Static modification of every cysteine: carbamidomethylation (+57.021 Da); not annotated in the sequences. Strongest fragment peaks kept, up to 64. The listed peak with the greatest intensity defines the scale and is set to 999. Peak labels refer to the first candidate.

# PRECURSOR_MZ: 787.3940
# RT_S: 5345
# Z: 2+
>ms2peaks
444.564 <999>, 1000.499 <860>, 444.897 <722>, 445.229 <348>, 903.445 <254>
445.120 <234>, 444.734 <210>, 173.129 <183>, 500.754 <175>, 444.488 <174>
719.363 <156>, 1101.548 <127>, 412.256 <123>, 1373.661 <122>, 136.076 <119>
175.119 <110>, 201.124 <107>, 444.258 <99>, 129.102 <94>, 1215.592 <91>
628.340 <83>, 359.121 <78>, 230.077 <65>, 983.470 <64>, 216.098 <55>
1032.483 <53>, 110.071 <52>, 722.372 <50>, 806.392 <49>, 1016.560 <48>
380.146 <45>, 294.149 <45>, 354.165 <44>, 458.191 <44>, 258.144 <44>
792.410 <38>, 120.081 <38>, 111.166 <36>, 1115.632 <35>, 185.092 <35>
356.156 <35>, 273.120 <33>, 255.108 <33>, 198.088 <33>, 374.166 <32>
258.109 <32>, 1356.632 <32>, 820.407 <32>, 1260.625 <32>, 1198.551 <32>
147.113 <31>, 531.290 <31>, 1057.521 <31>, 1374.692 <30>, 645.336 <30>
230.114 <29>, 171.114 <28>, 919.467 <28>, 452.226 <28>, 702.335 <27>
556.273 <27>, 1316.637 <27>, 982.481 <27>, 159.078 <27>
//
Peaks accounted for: F immonium at 120.081, a2 at 173.129, y1 at 175.119, b2 at 201.124, GTN-H2O internal at 255.108, b3 at 258.144, GTN internal at 273.120, GTNT internal at 374.166, y8 2+ at 452.226, y9 2+ at 500.754, b6-H2O at 556.273, y6-NH3 at 702.335, y6 at 719.363, y7 at 806.392, y8 at 903.445, y9-H2O at 982.481, y9-NH3 at 983.470, y9 at 1000.499, y10 at 1101.548, y11 at 1215.592, y12 at 1316.637, y13-NH3 at 1356.632, y13 at 1373.661
Call: TVGTNTPPSPGFGWR (confident, 99%)
Formula: C71H104N20O21
Calculated monoisotopic mass: 1572.7685 Da
Precursor mass error: +3.1 ppm
Cleavages seen: 9 of 14
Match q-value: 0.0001
Observed mass: 1572.773 Da
Order not fixed by the main ion series: T1-V2, P10-W14

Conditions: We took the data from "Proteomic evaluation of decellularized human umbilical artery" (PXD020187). Sampled organism(s): Homo sapiens. Experimental condition: material: umbilical artery; treatment: native (not decellularized). Enzyme: trypsin. Spectra from LTQ, fragmentation method HCD.